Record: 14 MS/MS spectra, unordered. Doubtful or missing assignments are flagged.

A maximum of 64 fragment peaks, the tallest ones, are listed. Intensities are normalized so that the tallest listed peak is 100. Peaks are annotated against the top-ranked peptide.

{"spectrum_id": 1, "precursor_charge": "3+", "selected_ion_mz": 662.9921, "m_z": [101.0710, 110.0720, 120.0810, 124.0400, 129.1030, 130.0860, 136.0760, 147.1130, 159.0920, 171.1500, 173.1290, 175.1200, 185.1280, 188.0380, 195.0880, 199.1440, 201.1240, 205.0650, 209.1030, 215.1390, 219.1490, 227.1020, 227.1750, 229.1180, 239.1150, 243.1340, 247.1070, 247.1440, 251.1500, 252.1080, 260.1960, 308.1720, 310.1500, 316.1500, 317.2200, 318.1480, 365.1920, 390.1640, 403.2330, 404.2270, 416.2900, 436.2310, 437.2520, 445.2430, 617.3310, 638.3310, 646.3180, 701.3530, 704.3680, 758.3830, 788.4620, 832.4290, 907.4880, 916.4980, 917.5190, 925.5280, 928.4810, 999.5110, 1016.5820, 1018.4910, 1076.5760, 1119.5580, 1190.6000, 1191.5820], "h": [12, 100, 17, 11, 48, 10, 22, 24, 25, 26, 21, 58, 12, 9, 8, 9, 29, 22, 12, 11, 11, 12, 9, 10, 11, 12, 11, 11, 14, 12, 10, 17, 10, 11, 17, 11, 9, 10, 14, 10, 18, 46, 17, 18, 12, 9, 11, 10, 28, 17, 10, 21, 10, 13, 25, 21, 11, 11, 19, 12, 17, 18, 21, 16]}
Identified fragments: 101.0710 = imm Q, 110.0720 = imm H, 159.0920 = imm W, 173.1290 = a2, 175.1200 = y1, 201.1240 = b2, 310.1500 = internal-THA, 316.1500 = b3, 617.3310 = y5, 704.3680 = y6, 832.4290 = y7, 1018.4910 = y8, 1119.5580 = y9, 1190.6000 = y10
Potential peptides:
  ISDLETHATWQSNINTR picked at isotope +1: secure, 99%
Mods: none

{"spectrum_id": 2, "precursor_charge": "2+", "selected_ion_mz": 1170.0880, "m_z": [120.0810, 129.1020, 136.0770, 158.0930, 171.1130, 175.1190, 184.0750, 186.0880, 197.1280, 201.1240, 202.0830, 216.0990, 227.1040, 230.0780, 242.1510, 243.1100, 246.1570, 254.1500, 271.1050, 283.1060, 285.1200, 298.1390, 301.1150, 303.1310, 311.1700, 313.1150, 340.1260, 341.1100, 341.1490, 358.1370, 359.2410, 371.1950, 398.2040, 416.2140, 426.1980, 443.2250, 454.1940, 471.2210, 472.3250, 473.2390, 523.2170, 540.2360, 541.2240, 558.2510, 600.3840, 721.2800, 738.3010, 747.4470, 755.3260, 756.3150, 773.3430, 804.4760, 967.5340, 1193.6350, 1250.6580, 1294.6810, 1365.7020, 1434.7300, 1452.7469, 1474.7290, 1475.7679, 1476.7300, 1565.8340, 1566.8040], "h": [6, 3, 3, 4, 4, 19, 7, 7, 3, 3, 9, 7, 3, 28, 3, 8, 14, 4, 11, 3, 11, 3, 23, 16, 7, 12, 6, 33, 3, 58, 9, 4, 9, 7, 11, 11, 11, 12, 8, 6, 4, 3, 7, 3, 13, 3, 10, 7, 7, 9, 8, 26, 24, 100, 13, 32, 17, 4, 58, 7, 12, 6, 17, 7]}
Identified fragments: 120.0810 = imm F, 136.0770 = imm Y, 158.0930 = y1-NH3, 171.1130 = internal-GI, 175.1190 = y1, 186.0880 = internal-NA, 201.1240 = internal-IS, 202.0830 = a2, 216.0990 = internal-NT, 227.1040 = internal-PE, 230.0780 = b2, 242.1510 = internal-AGI, 243.1100 = internal-NAG, 246.1570 = y2, 283.1060 = b3-H2O, 285.1200 = internal-SNT-H2O, 301.1150 = b3, 303.1310 = internal-SNT, 340.1260 = b4-H2O, 341.1100 = b4-NH3, 358.1370 = b4, 359.2410 = y3, 416.2140 = internal-ISNT, 443.2250 = a5, 454.1940 = b5-NH3, 471.2210 = b5, 472.3250 = y4, 540.2360 = b6-H2O, 541.2240 = b6-NH3, 558.2510 = b6, 600.3840 = y6, 747.4470 = y7, 755.3260 = b8-H2O, 756.3150 = b8-NH3, 773.3430 = b8, 804.4760 = y8, 967.5340 = y9, 1193.6350 = y11, 1294.6810 = y12, 1434.7300 = y14-H2O, 1452.7469 = y14, 1565.8340 = y15
Potential peptides:
  DNAGISNTISATPEYGFGALLAR picked at isotope +1: secure, 99%
Mods: none

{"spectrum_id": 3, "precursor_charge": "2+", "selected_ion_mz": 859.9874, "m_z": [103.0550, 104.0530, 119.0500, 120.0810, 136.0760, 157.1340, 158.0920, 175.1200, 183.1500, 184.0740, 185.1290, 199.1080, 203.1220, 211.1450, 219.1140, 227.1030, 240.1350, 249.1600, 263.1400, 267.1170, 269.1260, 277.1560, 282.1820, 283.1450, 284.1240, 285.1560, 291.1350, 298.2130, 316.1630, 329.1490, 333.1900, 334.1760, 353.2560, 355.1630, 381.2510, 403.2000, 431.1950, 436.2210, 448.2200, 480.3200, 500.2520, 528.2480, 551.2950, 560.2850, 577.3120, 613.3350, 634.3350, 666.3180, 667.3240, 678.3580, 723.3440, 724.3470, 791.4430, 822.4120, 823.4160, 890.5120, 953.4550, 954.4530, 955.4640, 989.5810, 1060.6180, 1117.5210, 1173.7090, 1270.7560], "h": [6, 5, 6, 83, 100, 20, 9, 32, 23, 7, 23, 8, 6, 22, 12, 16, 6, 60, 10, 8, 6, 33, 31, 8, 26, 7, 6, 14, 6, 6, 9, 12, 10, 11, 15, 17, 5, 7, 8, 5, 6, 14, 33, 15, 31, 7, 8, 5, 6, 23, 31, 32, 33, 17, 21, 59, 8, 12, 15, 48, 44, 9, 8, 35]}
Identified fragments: 120.0810 = imm F, 136.0760 = imm Y, 157.1340 = internal-LA-CO, 158.0920 = y1-NH3, 175.1200 = y1, 183.1500 = internal-PL-CO, 185.1290 = internal-LA, 199.1080 = internal-TP, 211.1450 = internal-PL, 249.1600 = a2, 269.1260 = internal-GNP, 277.1560 = b2, 282.1820 = internal-PLA, 285.1560 = internal-LGN, 316.1630 = b3-H2O, 334.1760 = b3, 381.2510 = internal-PLAV, 403.2000 = internal-PASF, 431.1950 = b4-NH3, 448.2200 = b4, 480.3200 = internal-PLAVV, 528.2480 = b5-NH3, 560.2850 = y5-NH3, 577.3120 = y5, 678.3580 = y6, 791.4430 = y7, 890.5120 = y8, 989.5810 = y9, 1060.6180 = y10, 1173.7090 = y11, 1270.7560 = y12
Potential peptides:
  YLGNPLAVVLTPASFR picked at isotope +1: secure, 99%
Mods: none

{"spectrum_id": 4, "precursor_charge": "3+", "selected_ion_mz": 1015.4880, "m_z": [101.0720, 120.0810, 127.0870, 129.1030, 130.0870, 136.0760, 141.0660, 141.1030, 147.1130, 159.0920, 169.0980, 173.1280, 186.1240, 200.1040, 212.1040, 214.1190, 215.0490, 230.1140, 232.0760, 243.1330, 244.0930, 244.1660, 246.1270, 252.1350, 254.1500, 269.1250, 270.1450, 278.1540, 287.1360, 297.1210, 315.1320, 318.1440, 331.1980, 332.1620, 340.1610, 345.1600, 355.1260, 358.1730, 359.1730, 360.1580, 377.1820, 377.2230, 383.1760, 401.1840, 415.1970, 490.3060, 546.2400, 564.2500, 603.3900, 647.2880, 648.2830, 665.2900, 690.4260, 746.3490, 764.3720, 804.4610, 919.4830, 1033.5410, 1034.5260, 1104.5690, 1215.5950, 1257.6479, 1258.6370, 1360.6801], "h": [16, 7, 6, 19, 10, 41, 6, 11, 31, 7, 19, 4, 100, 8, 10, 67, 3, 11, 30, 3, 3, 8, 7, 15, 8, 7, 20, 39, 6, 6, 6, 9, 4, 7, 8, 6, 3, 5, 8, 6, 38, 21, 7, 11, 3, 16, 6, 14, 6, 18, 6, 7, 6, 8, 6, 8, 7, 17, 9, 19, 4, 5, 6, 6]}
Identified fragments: 101.0720 = imm Q, 129.1030 = y1-H2O, 130.0870 = y1-NH3, 136.0760 = imm Y, 141.1030 = internal-PA-CO, 147.1130 = y1, 169.0980 = internal-PA, 186.1240 = a2, 200.1040 = internal-QA, 212.1040 = internal-TQ-H2O, 214.1190 = b2, 230.1140 = internal-TQ, 244.0930 = internal-ADG, 252.1350 = internal-PAT-H2O, 269.1250 = internal-GTQ-H2O, 270.1450 = internal-PAT, 278.1540 = y2, 287.1360 = internal-GTQ, 315.1320 = internal-QAD, 332.1620 = internal-YPA, 358.1730 = internal-AGTQ, 359.1730 = b3-H2O, 360.1580 = b3-NH3, 377.1820 = b3, 377.2230 = y3, 401.1840 = internal-PATM, 490.3060 = y4, 564.2500 = internal-PATMY, 603.3900 = y5, 690.4260 = y6, 804.4610 = y7, 919.4830 = y8, 1033.5410 = y9, 1104.5690 = y10, 1215.5950 = y11-NH3, 1360.6801 = y13
Potential peptides:
  NVYPATMYTVAGTQADGAQANDNSLLVMK picked at isotope +1: probable, 85%
  something else: outside chance, 15%
Mods: none

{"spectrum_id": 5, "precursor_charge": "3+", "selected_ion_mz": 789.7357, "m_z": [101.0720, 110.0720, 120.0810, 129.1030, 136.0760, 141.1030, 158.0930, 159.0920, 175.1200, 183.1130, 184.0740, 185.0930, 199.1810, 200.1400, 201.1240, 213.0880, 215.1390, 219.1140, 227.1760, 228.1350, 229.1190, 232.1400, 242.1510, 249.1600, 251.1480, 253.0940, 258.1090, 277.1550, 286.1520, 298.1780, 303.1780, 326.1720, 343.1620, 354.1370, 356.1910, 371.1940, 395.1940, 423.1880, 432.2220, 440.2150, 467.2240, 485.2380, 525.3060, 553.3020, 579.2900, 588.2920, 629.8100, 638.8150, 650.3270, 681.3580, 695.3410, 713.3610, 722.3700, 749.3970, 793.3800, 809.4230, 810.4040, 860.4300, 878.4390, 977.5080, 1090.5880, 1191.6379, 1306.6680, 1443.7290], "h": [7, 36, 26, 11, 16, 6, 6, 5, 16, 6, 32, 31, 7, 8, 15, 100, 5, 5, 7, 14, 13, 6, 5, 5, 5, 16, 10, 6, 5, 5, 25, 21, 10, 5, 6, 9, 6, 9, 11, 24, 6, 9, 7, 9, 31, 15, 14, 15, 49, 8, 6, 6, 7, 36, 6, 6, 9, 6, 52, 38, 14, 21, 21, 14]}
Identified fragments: 101.0720 = imm Q, 110.0720 = imm H, 120.0810 = imm F, 158.0930 = y1-NH3, 175.1200 = y1, 185.0930 = a2, 200.1400 = internal-IN-CO, 201.1240 = internal-DI-CO, 213.0880 = b2, 215.1390 = internal-TL, 219.1140 = internal-AF, 228.1350 = internal-IN, 229.1190 = internal-DI, 232.1400 = y2, 242.1510 = internal-LQ, 253.0940 = internal-HD, 258.1090 = internal-QE, 286.1520 = y3-NH3, 298.1780 = a3, 303.1780 = y3, 326.1720 = b3, 343.1620 = internal-DIN, 356.1910 = internal-NLQ, 371.1940 = internal-LQE, 423.1880 = b4-NH3, 432.2220 = y4, 440.2150 = b4, 467.2240 = internal-IHDT, 485.2380 = internal-NLQE, 525.3060 = a5, 553.3020 = b5, 579.2900 = y5, 588.2920 = b10++, 629.8100 = b11-H2O++, 638.8150 = b11++, 650.3270 = y6, 681.3580 = b6, 713.3610 = y13-H2O++, 722.3700 = y13++, 749.3970 = y7, 793.3800 = b7-NH3, 810.4040 = b7, 860.4300 = y8-H2O, 878.4390 = y8, 977.5080 = y9, 1090.5880 = y10, 1191.6379 = y11, 1306.6680 = y12, 1443.7290 = y13
Potential peptides:
  PDINLQEIHDTLVEVAFEAGR picked at isotope +1: secure, 99%
Mods: none

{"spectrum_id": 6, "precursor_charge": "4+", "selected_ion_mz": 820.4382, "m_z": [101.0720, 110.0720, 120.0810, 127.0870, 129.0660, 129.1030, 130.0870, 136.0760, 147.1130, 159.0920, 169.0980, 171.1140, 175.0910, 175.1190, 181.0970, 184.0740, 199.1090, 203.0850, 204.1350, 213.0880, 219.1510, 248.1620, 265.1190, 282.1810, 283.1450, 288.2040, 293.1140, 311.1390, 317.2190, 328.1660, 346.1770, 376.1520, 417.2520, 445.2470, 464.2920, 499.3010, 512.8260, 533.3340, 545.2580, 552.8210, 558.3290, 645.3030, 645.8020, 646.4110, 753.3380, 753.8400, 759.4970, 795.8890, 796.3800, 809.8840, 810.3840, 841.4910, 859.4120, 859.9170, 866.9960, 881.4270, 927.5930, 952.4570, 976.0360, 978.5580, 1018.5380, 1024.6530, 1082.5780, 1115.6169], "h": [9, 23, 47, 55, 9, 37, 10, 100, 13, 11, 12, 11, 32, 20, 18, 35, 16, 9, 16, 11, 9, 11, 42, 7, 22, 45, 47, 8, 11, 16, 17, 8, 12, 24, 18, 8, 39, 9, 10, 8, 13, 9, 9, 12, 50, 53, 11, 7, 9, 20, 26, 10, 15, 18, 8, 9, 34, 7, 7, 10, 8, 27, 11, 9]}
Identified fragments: 120.0810 = imm F, 129.1030 = y1-H2O, 130.0870 = y1-NH3, 147.1130 = y1, 175.0910 = a2, 203.0850 = b2, 248.1620 = y2, 282.1810 = internal-PAL, 328.1660 = internal-PTF-H2O, 346.1770 = internal-PTF, 445.2470 = internal-PTFV, 464.2920 = y9++, 512.8260 = y10++, 533.3340 = y5, 558.3290 = internal-PTFVI, 646.4110 = y6, 759.4970 = y7, 810.3840 = b15-NH3++, 927.5930 = y9, 978.5580 = y19++, 1018.5380 = b9-NH3, 1024.6530 = y10
Potential peptides:
  AMPTFVIFKN(deam)GDKADEFVGANPPALLATITK picked at isotope +1: uncertain, 50%
  AMPTFVIFKNGDKADEFVGANPPALLATITK picked at isotope +2: outside chance, 35%
  AMPTFVIFKNGDKADEFVGAN(deam)PPALLATITK picked at isotope +1: outside chance, 5%
Either deamidation, or the instrument picked a heavier isotope.

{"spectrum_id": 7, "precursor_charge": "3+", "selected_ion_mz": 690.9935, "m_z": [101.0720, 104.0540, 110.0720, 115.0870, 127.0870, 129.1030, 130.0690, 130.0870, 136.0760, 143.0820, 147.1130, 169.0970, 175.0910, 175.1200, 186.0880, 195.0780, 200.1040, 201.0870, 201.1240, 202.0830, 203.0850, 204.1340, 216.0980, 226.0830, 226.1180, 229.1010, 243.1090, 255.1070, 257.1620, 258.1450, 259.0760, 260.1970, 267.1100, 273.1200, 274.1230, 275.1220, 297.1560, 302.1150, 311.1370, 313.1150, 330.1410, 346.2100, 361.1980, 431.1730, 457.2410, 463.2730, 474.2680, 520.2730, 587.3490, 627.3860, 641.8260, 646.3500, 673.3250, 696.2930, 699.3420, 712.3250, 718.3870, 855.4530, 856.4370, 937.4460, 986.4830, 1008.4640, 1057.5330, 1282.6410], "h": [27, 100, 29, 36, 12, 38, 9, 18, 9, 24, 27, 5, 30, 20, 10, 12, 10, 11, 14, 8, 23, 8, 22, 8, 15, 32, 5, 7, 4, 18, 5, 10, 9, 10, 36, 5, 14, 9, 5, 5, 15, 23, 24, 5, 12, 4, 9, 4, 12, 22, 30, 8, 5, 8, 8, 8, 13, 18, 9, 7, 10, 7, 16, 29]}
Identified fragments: 101.0720 = imm Q, 104.0540 = imm M, 110.0720 = imm H, 115.0870 = a2, 129.1030 = y1-H2O, 130.0870 = y1-NH3, 143.0820 = b2, 147.1130 = y1, 175.0910 = internal-AM-CO, 186.0880 = internal-AN, 200.1040 = internal-QA, 202.0830 = internal-NS, 203.0850 = internal-AM, 216.0980 = internal-SQ, 226.1180 = internal-PQ, 243.1090 = internal-QN, 255.1070 = internal-ANS-H2O, 257.1620 = y2-H2O, 258.1450 = y2-NH3, 273.1200 = internal-ANS, 274.1230 = b3, 297.1560 = internal-PQA, 330.1410 = internal-NSQ, 346.2100 = y3, 457.2410 = y4-NH3, 474.2680 = y4, 587.3490 = y5, 641.8260 = y11++, 696.2930 = internal-PQAMHM, 718.3870 = y6, 855.4530 = y7, 1057.5330 = y9, 1282.6410 = y11
Potential peptides:
  AAMANSQNPQAMHMLQAQK picked at isotope +1: uncertain, 60%
  AAMANSQN(deam)PQAMHMLQAQK: outside chance, 35%
Either deamidation, or the instrument picked a heavier isotope.

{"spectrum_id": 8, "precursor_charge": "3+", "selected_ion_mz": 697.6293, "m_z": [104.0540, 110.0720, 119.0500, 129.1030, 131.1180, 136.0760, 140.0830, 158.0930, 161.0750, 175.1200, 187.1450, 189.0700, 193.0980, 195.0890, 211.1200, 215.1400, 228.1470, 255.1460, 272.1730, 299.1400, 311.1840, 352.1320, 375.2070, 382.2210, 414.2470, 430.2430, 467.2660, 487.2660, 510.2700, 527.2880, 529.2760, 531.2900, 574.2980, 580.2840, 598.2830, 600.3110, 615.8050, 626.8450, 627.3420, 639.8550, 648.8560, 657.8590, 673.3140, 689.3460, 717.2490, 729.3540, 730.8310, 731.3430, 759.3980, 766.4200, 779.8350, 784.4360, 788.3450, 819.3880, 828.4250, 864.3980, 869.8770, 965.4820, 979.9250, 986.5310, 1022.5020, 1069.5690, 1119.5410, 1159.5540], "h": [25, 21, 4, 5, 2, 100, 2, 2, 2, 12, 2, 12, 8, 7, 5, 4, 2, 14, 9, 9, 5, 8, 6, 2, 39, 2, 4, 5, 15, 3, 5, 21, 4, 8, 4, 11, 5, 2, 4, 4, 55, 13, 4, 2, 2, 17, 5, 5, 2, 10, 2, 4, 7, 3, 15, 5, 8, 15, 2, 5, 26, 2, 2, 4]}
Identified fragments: 104.0540 = imm M, 110.0720 = imm H, 136.0760 = imm Y, 158.0930 = y1-NH3, 161.0750 = a2, 175.1200 = y1, 189.0700 = b2, 195.0890 = internal-HG, 255.1460 = y2-NH3, 272.1730 = y2, 352.1320 = b3, 414.2470 = y4, 529.2760 = y5, 580.2840 = y11++, 600.3110 = y6, 615.8050 = y12++, 673.3140 = y13++, 729.3540 = y7, 730.8310 = y14++, 779.8350 = y15-NH3++, 788.3450 = y15++, 828.4250 = y8, 869.8770 = y16++, 965.4820 = y9, 979.9250 = y18++, 1022.5020 = y10, 1159.5540 = y11
Potential peptides:
  MGYYDDDAHGHVEADAAPR picked at isotope +1: secure, 99%
Mods: none

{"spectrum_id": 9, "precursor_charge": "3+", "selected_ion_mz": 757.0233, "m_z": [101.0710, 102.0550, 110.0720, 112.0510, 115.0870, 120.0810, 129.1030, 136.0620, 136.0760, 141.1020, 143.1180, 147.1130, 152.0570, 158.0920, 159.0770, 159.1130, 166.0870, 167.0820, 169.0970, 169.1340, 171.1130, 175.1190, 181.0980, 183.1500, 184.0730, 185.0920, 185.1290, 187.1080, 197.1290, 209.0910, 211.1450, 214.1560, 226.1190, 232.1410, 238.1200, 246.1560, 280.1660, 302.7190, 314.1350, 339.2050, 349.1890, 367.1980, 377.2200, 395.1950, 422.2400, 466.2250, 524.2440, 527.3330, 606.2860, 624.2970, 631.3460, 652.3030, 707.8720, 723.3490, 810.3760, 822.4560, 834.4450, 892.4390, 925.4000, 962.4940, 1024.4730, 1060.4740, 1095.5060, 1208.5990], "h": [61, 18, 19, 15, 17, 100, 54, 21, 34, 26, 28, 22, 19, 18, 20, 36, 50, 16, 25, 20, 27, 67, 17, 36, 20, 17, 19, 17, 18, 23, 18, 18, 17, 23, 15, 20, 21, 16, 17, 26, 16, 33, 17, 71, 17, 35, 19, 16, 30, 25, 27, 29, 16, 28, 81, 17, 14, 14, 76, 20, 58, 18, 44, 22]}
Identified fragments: 101.0710 = imm Q, 102.0550 = a1, 136.0760 = imm Y, 143.1180 = internal-VA-CO, 158.0920 = y1-NH3, 159.0770 = internal-SA, 159.1130 = internal-SV-CO, 167.0820 = internal-PS-H2O, 169.0970 = internal-SV-H2O, 171.1130 = internal-VA, 175.1190 = y1, 183.1500 = internal-PL-CO, 185.0920 = internal-PS, 185.1290 = internal-IA, 187.1080 = internal-SV, 209.0910 = b2-H2O, 211.1450 = internal-PL, 232.1410 = y2, 314.1350 = b3, 339.2050 = internal-PLQ, 395.1950 = b4-H2O, 466.2250 = b5-H2O, 524.2440 = y4, 624.2970 = b7-H3PO4, 652.3030 = y5, 723.3490 = y6, 810.3760 = y7, 834.4450 = b9-H3PO4, 925.4000 = y8, 962.4940 = b10-H3PO4, 1024.4730 = y9, 1060.4740 = b10, 1095.5060 = y10, 1208.5990 = y11
Potential peptides:
  EPSVAGT(ph)PLQIAVDSAQEYGR picked at isotope +1: probable, 95%
Mods: phosphorylation on T7

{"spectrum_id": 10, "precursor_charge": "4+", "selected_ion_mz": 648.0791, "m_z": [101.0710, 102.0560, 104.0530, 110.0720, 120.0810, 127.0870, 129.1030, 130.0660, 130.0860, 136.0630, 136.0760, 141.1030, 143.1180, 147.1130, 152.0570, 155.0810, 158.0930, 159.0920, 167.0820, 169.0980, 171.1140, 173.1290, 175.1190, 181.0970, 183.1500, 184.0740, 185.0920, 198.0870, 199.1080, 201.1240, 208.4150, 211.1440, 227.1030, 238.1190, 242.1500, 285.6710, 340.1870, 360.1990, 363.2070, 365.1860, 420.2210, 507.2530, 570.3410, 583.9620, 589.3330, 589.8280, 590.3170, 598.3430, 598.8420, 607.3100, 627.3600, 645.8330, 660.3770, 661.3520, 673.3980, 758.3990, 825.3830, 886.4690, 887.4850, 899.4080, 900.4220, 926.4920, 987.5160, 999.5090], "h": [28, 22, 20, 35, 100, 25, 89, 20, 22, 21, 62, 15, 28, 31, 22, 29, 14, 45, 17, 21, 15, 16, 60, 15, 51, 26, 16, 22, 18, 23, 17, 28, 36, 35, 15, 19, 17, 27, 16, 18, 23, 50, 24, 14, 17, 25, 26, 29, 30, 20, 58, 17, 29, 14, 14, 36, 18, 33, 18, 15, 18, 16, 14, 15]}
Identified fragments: 101.0710 = imm Q, 102.0560 = imm E, 104.0530 = imm M, 158.0930 = y1-NH3, 175.1190 = y1, 183.1500 = a2, 211.1440 = b2, 285.6710 = y5++, 340.1870 = internal-PEI, 360.1990 = y3, 570.3410 = y5, 589.3330 = b6, 627.3600 = y6, 660.3770 = b7, 758.3990 = y7, 886.4690 = b9, 926.4920 = y9
Potential peptides:
  LPSPPPAPEIQIGPTS(ph)PAMGPIANR picked at isotope +1: favoured, 65%
  LPSPPPAPEIQIGPT(ph)SPAMGPIANR picked at isotope +1: outside chance, 20%
  something else: outside chance, 15%
Positional isomers that this scan does not fully resolve.

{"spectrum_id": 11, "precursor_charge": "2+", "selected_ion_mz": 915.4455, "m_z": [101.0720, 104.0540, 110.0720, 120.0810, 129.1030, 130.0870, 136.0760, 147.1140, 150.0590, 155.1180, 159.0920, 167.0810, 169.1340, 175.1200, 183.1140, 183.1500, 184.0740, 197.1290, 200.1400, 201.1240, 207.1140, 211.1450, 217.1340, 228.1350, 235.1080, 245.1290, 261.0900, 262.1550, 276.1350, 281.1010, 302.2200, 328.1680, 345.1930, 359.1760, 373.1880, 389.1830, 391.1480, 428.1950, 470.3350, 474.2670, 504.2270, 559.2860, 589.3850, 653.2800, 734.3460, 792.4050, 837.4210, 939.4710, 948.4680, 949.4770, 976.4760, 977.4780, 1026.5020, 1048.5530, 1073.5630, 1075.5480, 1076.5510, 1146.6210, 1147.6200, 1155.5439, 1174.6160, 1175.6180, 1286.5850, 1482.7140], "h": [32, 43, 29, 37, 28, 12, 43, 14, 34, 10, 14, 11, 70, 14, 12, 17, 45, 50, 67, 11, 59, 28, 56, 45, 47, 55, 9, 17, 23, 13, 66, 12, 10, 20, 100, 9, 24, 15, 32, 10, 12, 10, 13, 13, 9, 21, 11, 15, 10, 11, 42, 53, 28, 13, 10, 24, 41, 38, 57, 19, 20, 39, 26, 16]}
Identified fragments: no ion series assigned
Potential peptides: no reliable match

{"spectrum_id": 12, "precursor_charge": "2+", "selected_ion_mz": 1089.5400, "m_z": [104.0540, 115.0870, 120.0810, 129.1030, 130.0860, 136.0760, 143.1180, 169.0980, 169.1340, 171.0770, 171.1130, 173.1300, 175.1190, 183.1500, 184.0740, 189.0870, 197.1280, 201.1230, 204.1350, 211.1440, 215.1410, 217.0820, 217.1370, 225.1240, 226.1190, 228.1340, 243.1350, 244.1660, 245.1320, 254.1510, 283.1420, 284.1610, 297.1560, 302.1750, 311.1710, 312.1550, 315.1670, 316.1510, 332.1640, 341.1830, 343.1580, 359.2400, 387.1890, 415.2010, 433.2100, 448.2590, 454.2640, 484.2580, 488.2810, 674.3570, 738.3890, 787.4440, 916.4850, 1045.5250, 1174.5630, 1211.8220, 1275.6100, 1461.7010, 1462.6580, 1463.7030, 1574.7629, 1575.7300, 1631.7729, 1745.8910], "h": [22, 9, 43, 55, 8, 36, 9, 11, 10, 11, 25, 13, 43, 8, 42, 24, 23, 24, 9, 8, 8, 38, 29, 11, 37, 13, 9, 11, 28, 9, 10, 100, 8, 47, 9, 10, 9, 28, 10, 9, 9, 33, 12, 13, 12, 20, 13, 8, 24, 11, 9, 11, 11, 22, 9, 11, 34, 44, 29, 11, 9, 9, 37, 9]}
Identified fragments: 104.0540 = imm M, 143.1180 = internal-LG-CO, 171.0770 = b2-H2O, 171.1130 = internal-LG, 175.1190 = y1, 189.0870 = b2, 201.1230 = internal-SI, 217.1370 = internal-IM-CO, 225.1240 = internal-EL-H2O, 228.1340 = internal-GLG, 243.1350 = internal-EL, 245.1320 = internal-IM, 284.1610 = b3-H2O, 302.1750 = b3, 332.1640 = internal-SIM, 359.2400 = y3, 415.2010 = b4-H2O, 433.2100 = b4, 488.2810 = y4, 674.3570 = y5, 787.4440 = y6, 916.4850 = y7, 1045.5250 = y8, 1174.5630 = y9, 1275.6100 = y10, 1461.7010 = y12, 1574.7629 = y13, 1631.7729 = y14
Potential peptides:
  TSIMLGLGETEEELWEALR picked at isotope +1: secure, 99%
Mods: none

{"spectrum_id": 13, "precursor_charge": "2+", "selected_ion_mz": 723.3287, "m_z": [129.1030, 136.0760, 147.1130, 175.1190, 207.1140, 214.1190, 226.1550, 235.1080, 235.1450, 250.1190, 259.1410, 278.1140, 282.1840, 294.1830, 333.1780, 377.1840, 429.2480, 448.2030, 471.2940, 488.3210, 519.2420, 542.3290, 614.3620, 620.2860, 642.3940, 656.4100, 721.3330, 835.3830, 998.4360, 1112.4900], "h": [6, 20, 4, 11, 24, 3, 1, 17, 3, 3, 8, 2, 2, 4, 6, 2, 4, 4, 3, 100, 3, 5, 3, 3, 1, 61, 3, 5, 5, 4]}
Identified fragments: 129.1030 = y1-H2O, 136.0760 = imm Y, 147.1130 = y1, 207.1140 = a2, 235.1080 = b2, 333.1780 = y3, 377.1840 = internal-YVN, 448.2030 = y4, 519.2420 = y5, 620.2860 = y6, 721.3330 = y7, 835.3830 = y8, 998.4360 = y9, 1112.4900 = y10
Potential peptides:
  AYVNYNTTADGEK: secure, 99%
Mods: none; Peptide ends: one end was not made by the enzyme

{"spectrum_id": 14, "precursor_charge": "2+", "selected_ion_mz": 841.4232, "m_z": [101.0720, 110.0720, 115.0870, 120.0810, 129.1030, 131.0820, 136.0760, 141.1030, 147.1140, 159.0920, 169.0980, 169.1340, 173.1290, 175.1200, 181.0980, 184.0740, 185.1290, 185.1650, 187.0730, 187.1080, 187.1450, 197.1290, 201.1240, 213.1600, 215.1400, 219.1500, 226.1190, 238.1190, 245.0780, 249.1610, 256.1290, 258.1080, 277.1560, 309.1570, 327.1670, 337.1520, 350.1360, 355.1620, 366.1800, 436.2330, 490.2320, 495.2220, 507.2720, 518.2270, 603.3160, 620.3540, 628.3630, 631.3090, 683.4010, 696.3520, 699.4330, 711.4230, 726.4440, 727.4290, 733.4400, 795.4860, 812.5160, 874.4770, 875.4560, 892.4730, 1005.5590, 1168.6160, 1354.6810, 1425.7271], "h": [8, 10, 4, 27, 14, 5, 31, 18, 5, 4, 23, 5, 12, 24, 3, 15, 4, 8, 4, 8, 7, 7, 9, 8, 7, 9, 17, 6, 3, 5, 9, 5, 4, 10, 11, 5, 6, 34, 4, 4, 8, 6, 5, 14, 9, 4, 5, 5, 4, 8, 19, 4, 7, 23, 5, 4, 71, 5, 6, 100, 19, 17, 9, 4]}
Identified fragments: 120.0810 = imm F, 131.0820 = a2, 136.0760 = imm Y, 175.1200 = y1, 226.1190 = internal-PAG, 238.1190 = b3-H2O, 256.1290 = b3, 258.1080 = internal-AGE, 309.1570 = b4-H2O, 327.1670 = b4, 350.1360 = internal-GEY, 355.1620 = internal-PAGE, 366.1800 = b5-H2O, 495.2220 = b6-H2O, 518.2270 = internal-PAGEY, 631.3090 = internal-PAGEYL, 696.3520 = y6, 874.4770 = y8-H2O, 875.4560 = y8-NH3, 892.4730 = y8, 1005.5590 = y9, 1168.6160 = y10, 1354.6810 = y12, 1425.7271 = y13
Potential peptides:
  SAPAGEYLPVGSFMVR picked at isotope +1: probable, 90%
Mods: none

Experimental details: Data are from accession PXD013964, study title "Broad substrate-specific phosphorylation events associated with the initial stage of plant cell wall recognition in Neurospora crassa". The origin of the sample is Neurospora crassa. Proteolysis was carried out with trypsin. Note that the instrument was Q Exactive.